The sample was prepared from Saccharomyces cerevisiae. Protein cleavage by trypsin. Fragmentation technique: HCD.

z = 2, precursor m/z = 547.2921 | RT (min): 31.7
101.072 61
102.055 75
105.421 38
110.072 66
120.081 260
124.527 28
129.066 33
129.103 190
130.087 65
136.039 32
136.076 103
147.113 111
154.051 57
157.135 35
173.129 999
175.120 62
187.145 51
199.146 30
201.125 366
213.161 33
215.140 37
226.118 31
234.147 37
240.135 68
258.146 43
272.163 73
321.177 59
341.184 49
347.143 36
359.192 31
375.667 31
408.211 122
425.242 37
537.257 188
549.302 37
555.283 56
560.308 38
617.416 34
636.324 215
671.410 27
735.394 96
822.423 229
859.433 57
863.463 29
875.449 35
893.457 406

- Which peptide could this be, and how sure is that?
  1) SLASVVESSSK [confident, 99%]

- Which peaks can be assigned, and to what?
  imm(E) = 102.06, y1-H2O = 129.10, y1-NH3 = 130.09, y1 = 147.11, a2 = 173.13, internal-VV = 199.15, b2 = 201.13, y2 = 234.15, internal-ASV-H2O = 240.14, internal-ASV = 258.15, b3 = 272.16, y3 = 321.18, b4-H2O = 341.18, b4 = 359.19, y4 = 408.21, y5 = 537.26, y6 = 636.32, y7 = 735.39, y8 = 822.42, y9-H2O = 875.45, y9 = 893.46